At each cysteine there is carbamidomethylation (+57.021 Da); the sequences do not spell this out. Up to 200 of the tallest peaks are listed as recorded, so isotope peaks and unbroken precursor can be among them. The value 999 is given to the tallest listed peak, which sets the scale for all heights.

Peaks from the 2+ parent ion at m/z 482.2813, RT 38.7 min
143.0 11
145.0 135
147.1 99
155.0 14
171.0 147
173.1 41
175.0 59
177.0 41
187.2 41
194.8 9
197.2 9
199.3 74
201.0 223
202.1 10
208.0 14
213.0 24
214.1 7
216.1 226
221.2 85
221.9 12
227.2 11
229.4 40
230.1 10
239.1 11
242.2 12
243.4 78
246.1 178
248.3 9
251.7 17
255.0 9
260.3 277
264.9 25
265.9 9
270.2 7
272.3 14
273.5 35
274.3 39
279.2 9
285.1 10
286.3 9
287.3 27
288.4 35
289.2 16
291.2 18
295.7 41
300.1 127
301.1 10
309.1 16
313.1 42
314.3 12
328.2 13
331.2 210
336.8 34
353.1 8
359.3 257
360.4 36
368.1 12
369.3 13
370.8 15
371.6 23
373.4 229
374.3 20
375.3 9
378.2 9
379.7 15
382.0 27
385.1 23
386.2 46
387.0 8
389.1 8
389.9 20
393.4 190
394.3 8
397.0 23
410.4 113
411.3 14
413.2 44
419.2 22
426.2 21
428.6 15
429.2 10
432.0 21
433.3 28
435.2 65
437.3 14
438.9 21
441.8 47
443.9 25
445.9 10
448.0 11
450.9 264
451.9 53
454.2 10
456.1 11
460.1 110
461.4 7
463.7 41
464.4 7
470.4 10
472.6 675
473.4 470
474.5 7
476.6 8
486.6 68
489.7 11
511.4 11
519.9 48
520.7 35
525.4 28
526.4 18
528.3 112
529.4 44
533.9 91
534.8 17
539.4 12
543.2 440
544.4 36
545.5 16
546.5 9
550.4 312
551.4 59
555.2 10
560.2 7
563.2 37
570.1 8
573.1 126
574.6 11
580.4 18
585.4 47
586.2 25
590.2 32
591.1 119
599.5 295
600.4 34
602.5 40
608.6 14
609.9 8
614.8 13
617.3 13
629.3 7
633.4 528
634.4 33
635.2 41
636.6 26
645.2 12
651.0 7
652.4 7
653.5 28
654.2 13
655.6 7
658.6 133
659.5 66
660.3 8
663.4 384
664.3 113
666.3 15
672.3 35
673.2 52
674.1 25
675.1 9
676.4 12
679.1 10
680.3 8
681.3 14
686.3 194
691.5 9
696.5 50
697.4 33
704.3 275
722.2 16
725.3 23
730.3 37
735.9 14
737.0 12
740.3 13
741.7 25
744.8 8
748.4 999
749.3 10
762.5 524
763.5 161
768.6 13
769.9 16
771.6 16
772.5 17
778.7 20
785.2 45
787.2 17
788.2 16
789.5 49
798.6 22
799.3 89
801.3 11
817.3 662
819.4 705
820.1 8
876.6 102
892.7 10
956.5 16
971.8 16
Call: SGADFLLIK
P(correct): 99%
Modified residues: none; Molecular formula: C45H74N10O13; Theoretical neutral mass: 962.5437 Da; Cleavages seen: 7 of 8
Fragment assignments: 147.1 (y1); 260.3 (y2); 373.4 (y3); 633.4 (y5); 748.4 (y6); 819.4 (y7); 410.4 (y7²⁺); 876.6 (y8); 145.0 (b2); 216.1 (b3); 331.2 (b4); 591.1 (b6); 704.3 (b7); 817.3 (b8); 313.1 (b4-H2O); 460.1 (b5-H2O); 573.1 (b6-H2O); 686.3 (b7-H2O); 799.3 (b8-H2O); 473.4 (p-H2O²⁺); 374.3 (y3 13C); 634.4 (y5 13C); 749.3 (y6 13C)

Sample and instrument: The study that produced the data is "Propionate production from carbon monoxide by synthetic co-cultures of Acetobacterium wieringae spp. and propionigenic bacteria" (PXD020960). Organisms in this study: Acetobacterium wieringae and Anaerotignum neopropionicum DSM 3847. Cell pellets lysed in SDS buffer with sonication; 60 µg protein run shortly on SDS-PAGE, lane cut into four slices, reduced, alkylated, in-gel trypsin digested, C18 cleanup; nanoLC C18 reversed phase, LTQ-Orbitrap XL positive mode, data-dependent CID MS/MS, label-free quantitation. Recorded for this sample: strain: Acetobacterium wieringae strain JM + Anaerotignum neopropionicum DSM 3847; material: cell pellet; treatment: carbon monoxide with 20 mM acetate; medium: basal medium with 1 mM formate, 0.1 g/L yeast extract, 20 mM acetate, CO/N2/CO2 (50:30:20) headspace; time: day 15; extract: SDS lysate, in-gel trypsin digest; fraction: gel slice 3. Peptides were produced with trypsin as the protease. Dissociation method: CID. Fragment m/z values are accurate only to about 0.5.